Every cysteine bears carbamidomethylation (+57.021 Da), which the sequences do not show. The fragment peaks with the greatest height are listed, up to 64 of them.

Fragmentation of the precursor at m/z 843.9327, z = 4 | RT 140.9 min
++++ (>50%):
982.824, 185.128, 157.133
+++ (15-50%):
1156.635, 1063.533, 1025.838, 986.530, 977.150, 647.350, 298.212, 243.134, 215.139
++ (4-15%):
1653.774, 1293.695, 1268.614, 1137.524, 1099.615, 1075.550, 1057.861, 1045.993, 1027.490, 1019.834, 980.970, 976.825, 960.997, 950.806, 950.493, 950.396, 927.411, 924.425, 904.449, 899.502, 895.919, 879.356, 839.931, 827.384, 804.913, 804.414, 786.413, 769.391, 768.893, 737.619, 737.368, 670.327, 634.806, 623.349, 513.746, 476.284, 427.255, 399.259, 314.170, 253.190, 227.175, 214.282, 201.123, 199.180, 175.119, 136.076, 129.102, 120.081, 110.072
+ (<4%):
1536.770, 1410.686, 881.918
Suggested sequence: AIIEPGGSIRDDEVIEAANEHGISLYFTTVR
Confidence in the match: secure
Modifications: none
Elemental formula: C148H234N40O50
Calculated mass: 3371.6997 Da
Error: +0.6 ppm
Explained intensity: 76%
Backbone bonds with an ion: 17 of 30
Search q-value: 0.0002
Measured neutral mass: 3371.702 Da
Residues the ladder does not order: A1-I2, P5-V14, N19-E20, T28-V30
Identified fragments: {"y1": 175.12, "y4": 476.28, "y5": 623.35, "y6": 786.41, "y7": 899.50, "y8": 986.53, "y9": 1099.62, "y10": 1156.64, "y11": 1293.70, "y11^2+": 647.35, "y13": 1536.77, "y13^2+": 768.89, "y14^2+": 804.41, "y15^2+": 839.93, "y16^2+": 904.45, "y17^2+": 961.00, "y27^3+": 982.82, "y28^3+": 1025.84, "y29^3+": 1063.53, "b2": 185.13, "b3": 298.21, "b4": 427.26, "y6-NH3": 769.39, "a2": 157.13, "a4": 399.26, "internal-II-CO": 199.18, "internal-SI": 201.12, "internal-IE-CO": 215.14, "internal-II": 227.18, "internal-IE": 243.13, "internal-IEA": 314.17, "immonium H": 110.07, "immonium F": 120.08, "immonium Y": 136.08, "y14^2+ isotope": 804.91}

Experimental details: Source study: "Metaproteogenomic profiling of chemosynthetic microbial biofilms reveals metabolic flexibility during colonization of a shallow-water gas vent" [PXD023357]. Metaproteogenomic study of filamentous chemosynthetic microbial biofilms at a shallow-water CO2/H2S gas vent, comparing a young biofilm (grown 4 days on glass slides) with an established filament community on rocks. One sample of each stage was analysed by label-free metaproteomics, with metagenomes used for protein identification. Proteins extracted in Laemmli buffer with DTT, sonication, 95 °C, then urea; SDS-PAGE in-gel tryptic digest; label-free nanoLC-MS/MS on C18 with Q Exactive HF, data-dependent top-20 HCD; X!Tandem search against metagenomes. Experimental condition: organism: microbial mat metagenome (Epsilon- and Gammaproteobacteria); material: filamentous microbial biofilm; setting: shallow-water marine gas vent, about 3 m depth; extract: total protein, Laemmli buffer and urea, in-gel trypsin digest; method: label-free nanoLC-MS/MS, C18, Q Exactive HF, data-dependent acquisition. The peptides result from digestion with trypsin.